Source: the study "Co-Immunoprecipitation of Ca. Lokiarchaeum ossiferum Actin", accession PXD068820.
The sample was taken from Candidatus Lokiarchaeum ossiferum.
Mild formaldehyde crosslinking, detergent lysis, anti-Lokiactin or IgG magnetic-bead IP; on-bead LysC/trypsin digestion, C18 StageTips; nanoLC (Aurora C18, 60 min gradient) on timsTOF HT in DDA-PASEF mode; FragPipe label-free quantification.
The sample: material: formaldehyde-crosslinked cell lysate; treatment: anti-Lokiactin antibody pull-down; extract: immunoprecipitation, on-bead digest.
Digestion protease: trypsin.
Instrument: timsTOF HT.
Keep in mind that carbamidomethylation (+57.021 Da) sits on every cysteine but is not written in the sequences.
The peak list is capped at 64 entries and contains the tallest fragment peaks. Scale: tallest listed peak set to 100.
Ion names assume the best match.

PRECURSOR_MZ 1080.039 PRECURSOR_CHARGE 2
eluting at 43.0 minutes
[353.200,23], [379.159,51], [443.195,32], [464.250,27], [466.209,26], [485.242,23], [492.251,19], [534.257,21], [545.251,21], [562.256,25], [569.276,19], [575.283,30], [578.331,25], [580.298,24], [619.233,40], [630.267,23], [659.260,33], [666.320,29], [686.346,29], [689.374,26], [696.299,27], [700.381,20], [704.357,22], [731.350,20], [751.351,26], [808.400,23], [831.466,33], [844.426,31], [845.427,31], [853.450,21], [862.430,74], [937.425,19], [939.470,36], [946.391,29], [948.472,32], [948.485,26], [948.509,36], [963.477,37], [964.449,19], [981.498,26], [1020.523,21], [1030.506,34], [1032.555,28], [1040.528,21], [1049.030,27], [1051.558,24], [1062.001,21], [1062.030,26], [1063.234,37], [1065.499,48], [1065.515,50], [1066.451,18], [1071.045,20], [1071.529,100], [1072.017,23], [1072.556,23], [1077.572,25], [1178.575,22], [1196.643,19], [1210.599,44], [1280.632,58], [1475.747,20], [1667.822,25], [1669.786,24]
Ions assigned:
mz,ion
485.24,y4
964.45,y8
1065.50,y9 +T
1178.58,y10 +L
1667.82,y15
379.16,b3 +TYN
492.25,b4 +L
666.32,b6 +SS
981.50,b9 +TLT
353.20,y3-H2O
1475.75,y13-H2O
939.47,y17-NH3 2+
1020.52,y18-H2O 2+
562.26,b5-NH3
862.43,b8-H2O
963.48,b9-H2O
464.25,a4
1071.05,p-H2O 2+
1071.53,p-NH3 2+
Rank 1: TYNLSSTLTLTSTQYNSHK
Confidence: strong
Could also be: none in contention
Formula: C93H147N25O34
Intensity explained: 34%
Backbone bonds with an ion: 7 of 18
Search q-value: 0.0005